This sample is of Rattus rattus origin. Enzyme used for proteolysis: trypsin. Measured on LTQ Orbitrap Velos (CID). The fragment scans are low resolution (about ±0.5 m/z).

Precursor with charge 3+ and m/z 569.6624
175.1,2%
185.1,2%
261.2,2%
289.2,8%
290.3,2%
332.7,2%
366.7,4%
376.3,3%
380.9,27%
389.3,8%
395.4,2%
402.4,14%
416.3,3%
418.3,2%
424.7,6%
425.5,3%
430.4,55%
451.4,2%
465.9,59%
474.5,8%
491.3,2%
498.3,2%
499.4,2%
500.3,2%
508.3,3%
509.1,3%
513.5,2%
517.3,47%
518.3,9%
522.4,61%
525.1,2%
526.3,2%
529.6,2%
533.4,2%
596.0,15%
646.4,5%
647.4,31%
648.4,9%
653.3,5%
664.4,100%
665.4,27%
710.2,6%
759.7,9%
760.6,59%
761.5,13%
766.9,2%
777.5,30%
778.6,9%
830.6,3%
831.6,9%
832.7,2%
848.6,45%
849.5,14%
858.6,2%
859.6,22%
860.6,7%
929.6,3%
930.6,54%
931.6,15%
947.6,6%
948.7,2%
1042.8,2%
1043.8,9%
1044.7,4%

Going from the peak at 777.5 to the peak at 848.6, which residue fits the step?
The residue matching the gap of 71.1 is alanine (A), residue mass 71.0.

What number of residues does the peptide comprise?
It contains 12 residues.

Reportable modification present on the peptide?
Modified: yes (an iTRAQ 8-plex tag on the N-terminus).

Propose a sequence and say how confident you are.
(+304.21)-LDNLVAIFDINR 0.99

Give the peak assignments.
289.2,y2
332.7,y5++
389.3,y6++
402.4,y3
418.3,b1
424.7,y7++
430.4,b5++
465.9,b6++
474.5,y8++
499.4,y4-H2O
500.3,y4-NH3
517.3,y4
518.3,y4 iso1
522.4,b7++
533.4,b2
596.0,b8++
646.4,y5-H2O
647.4,b3
648.4,b3 iso1
664.4,y5
665.4,y5 iso1
710.2,b10++
760.6,b4
761.5,b4 iso1
777.5,y6
778.6,y6 iso1
830.6,y7-H2O
831.6,a5 or y7-NH3
848.6,y7
849.5,y7 iso1
859.6,b5
860.6,b5 iso1
929.6,y8-H2O
930.6,b6
931.6,b6 iso1
947.6,y8
948.7,y8 iso1
1043.8,b7
1044.7,b7 iso1

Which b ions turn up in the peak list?
b1, b2, b3, b4, b5, b6, b7, b8 and b10.